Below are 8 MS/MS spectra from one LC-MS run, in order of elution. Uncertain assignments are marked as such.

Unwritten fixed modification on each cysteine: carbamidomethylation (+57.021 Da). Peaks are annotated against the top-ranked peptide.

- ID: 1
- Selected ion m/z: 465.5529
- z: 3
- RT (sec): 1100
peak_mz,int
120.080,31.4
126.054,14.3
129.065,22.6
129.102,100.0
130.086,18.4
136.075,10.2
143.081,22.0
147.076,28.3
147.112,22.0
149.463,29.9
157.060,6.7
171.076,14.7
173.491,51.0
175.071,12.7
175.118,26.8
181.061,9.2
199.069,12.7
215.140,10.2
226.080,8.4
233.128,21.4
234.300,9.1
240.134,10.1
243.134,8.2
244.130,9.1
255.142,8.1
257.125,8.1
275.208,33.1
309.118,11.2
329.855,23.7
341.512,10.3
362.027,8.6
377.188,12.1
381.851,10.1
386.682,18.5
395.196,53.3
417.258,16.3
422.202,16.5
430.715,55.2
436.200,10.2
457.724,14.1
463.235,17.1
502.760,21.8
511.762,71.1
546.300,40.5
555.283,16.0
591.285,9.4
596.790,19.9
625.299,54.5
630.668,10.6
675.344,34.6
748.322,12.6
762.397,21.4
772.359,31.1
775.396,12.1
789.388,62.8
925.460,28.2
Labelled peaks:
129.102	y1-H2O
130.086	y1-NH3
136.075	immonium Y
147.112	y1
171.076	a2
181.061	b2-H2O
199.069	b2
275.208	y2
463.235	y7++
502.760	y8-H2O++
511.762	y8++
555.283	y9++
762.397	y6
925.460	y7
Likeliest peptide: (-17.03)-QSSSPYEDKDKK, 99%
Mods: cyclisation to pyroglutamate on the N-terminus
Chemical formula: C59H91N15O24
Precursor error: +0.5 ppm
Protein match: Serine/arginine repetitive matrix protein 2 (Srrm2, Q8BTI8)
Order not shown by the fragments: Q1-S2, E7-D10

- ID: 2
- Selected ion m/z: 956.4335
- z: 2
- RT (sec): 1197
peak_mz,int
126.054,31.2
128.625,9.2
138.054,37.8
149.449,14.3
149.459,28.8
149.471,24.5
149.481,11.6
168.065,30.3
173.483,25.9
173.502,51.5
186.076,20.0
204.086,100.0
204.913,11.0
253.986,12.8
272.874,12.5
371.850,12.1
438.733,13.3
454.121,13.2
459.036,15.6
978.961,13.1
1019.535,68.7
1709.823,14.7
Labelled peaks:
1709.823	y15
Likeliest peptide: DSAQNDRYGFNAPATER, 60%

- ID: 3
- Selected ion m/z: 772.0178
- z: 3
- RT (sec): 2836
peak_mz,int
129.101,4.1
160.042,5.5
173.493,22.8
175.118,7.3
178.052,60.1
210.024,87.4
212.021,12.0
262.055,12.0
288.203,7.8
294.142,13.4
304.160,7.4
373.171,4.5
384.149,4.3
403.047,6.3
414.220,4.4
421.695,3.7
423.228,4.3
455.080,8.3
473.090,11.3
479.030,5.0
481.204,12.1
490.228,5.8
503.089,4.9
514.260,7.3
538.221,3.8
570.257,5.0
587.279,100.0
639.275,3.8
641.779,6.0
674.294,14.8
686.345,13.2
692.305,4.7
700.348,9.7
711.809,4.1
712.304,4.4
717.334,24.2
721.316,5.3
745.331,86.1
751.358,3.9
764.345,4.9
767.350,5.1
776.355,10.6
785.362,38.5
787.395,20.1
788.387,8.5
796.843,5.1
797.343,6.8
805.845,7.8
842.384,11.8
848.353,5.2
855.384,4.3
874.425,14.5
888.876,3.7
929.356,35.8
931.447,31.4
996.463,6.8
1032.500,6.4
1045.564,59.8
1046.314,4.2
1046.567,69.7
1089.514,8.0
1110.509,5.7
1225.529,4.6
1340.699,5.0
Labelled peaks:
175.118	y1
294.142	y5++
304.160	y2
373.171	b6++
384.149	int(PGND)
421.695	b7++
481.204	int(PPGND)
490.228	y4
514.260	b4
570.257	y5-NH3
587.279	y5
639.275	y19+++
641.779	b12++
674.294	b5
686.345	y6
692.305	b13++
711.809	b14-H2O++
712.304	b14-NH3++
717.334	a6
745.331	b6
776.355	y16-H2O++
785.362	y16++
787.395	y7
805.845	b16-H2O++
842.384	b7
855.384	b17-H2O++
874.425	y8
931.447	y9
996.463	b9
1032.500	y10
1089.514	y11
1110.509	b10
1225.529	b11
Likeliest peptide: LREDCAPPGNDGTGSTVPGEER, 99%
Mods: only the fixed ones
Chemical formula: C92H148N30O38S
Precursor error: +1.0 ppm
Protein match: Active breakpoint cluster region-related protein (Abr, A0A571BG95)
Order not shown by the fragments: L1-E3, P8-G9, G19-E20

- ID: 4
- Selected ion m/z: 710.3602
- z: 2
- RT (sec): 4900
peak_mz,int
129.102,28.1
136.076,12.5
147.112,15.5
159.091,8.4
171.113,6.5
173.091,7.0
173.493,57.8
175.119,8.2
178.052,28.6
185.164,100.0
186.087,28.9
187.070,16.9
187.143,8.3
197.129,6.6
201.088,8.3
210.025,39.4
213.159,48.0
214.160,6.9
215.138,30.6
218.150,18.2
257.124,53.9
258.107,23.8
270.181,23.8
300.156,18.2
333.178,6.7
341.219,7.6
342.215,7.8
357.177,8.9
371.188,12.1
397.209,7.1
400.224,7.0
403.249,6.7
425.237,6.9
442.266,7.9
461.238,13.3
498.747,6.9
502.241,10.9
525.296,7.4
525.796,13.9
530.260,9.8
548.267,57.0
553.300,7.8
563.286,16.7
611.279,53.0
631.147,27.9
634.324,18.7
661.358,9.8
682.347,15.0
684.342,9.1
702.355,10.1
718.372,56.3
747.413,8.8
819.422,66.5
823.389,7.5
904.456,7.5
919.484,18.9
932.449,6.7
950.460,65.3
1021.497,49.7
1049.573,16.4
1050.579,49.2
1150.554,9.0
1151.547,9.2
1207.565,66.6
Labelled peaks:
129.102	y1-H2O
136.076	immonium Y
147.112	y1
173.091	a2
201.088	b2
218.150	y2
530.260	y6-H2O
548.267	y6
661.358	y7
684.342	b6-H2O
702.355	b6
718.372	y8
Likeliest peptide: AEQPLYGLDGSAAK, 90%
Mods: none
Chemical formula: C62H98N16O22
Precursor error: +1.2 ppm
Protein match: Serine/threonine-protein kinase tousled-like 2 (Tlk2, O55047)
Order not shown by the fragments: A1-E2, Q3-Y6, D9-A12

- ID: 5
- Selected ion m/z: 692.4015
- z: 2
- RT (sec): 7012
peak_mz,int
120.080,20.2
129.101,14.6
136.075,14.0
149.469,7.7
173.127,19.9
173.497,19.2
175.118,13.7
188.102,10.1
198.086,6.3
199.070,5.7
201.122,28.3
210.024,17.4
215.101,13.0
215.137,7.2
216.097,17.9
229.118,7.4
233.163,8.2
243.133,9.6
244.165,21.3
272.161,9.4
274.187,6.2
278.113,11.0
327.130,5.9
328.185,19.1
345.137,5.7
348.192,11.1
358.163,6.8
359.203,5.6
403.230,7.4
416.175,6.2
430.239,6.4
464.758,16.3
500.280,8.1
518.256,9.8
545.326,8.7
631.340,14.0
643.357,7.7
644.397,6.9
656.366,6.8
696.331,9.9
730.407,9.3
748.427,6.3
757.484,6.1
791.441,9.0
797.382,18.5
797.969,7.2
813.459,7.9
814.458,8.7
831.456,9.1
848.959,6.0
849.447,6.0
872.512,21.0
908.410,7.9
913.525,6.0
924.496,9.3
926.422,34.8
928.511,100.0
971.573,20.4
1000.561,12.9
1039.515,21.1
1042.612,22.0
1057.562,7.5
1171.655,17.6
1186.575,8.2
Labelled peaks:
173.127	a2
175.118	y1
201.122	b2
244.165	a3
272.161	b3
359.203	y3
430.239	y4
500.280	y10++
643.357	y6
813.459	y8
Likeliest peptide: SLALSVAVNVAPSR, 99%
Mods: none
Chemical formula: C60H106N18O19
Precursor error: +0.2 ppm
Protein match: Stalled ribosome sensor GCN1 (Gcn1, E9PVA8)
Order not shown by the fragments: S1-L2, S5-V6, A7-V8, N9-V10, P12-S13

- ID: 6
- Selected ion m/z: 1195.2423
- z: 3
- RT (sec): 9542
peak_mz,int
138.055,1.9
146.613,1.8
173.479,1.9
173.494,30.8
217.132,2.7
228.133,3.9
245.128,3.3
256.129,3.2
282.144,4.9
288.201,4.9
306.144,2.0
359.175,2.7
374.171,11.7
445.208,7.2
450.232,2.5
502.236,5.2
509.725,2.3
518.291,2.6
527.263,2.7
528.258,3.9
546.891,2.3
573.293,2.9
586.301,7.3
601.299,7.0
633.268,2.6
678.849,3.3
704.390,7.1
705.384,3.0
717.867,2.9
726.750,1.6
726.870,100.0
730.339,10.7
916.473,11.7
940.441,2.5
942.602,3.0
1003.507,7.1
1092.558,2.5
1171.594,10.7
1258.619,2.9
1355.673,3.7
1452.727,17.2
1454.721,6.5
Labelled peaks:
217.132	int(PF-CO)
228.133	b2
245.128	int(PF)
256.129	int(SPA)
282.144	int(PPS)
288.201	y2
359.175	b3
374.171	int(PFE)
445.208	int(PFEA)
450.232	y8-NH3++
518.291	y4
527.263	b5-H2O
586.301	y11++
601.299	int(PFEAGV)
704.390	y6
717.867	y14-H2O++
726.870	y14++
916.473	y8
1003.507	y9
1171.594	y11
1258.619	y12
1355.673	y13
1452.727	y14
Likeliest peptide: QVMSVVQDEESGLPFEAGVEPPSPASPDSVTELR, 90%
Mods: none
Chemical formula: C154H243N39O57S
Precursor error: +0.4 ppm
Protein match: Protein Niban 2 (Niban2, Q8R1F1)
Order not shown by the fragments: Q1-V2, S4-E20, P24-A25, P27-D28, S29-V30, T31-E32, L33-R34

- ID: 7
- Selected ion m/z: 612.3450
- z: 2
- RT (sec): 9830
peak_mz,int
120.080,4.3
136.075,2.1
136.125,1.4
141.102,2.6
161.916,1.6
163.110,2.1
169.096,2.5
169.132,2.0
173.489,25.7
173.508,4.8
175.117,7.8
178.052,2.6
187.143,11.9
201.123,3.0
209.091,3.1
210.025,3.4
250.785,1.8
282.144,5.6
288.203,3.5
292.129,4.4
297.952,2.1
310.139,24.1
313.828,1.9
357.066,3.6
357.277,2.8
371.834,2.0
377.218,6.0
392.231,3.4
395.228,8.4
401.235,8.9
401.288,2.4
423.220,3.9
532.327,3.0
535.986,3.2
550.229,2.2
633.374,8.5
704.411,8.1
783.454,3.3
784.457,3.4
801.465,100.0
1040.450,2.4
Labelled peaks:
141.102	int(PA-CO)
169.096	int(PA)
175.117	y1
209.091	b2
282.144	a3
288.203	y2
292.129	b3-H2O
310.139	b3
392.231	y7-H2O++
395.228	a4
401.235	y7++
401.288	y3
423.220	b4
532.327	y4
633.374	y5
704.411	y6
783.454	y7-H2O
801.465	y7
Likeliest peptide: (-17.03)-QPTLPATMLIR, 99%
Mods: cyclisation to pyroglutamate on the N-terminus
Chemical formula: C55H94N14O15S
Precursor error: +0.9 ppm
Protein match: Nuclear pore complex protein Nup50 (Nup50, Q9JIH2)
Order not shown by the fragments: Q1-P2

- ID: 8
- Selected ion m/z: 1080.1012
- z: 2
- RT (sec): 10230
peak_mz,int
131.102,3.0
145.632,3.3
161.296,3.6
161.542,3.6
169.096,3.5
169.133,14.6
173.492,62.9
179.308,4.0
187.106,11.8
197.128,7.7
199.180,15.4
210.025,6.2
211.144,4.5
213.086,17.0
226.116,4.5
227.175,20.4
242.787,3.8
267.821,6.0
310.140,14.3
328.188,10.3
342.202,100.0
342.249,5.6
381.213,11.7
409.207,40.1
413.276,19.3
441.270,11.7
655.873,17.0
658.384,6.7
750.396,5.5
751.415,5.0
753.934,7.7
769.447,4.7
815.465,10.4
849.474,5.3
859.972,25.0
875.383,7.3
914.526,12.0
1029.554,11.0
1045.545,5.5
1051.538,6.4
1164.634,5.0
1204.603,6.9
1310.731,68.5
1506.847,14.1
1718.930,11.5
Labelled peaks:
169.096	int(PA)
169.133	int(VP-CO)
197.128	int(VP)
199.180	a2
213.086	int(PD)
227.175	b2
310.140	int(PDP)
328.188	int(IDV)
342.202	b3
409.207	int(VPDP)
413.276	a4
441.270	b4
655.873	y12++
750.396	b7
753.934	y14++
815.465	y7
849.474	b8
859.972	y16++
914.526	y8
1029.554	y9
1310.731	y12
1506.847	y14
1718.930	y16
Likeliest peptide: LIDVPDPVPALDVGQQLEIK, 90%
Mods: none
Chemical formula: C98H163N23O31
Precursor error: -0.3 ppm
Protein match: Homeobox protein cut-like 1 (Cux1, P53564)
Order not shown by the fragments: P5-D6, P9-L11, G14-K20

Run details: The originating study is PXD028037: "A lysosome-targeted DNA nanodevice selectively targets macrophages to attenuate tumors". The sample derives from Mus musculus. The digestion used trypsin. Peptides were fragmented with HCD and the spectra were recorded on Orbitrap Fusion Lumos.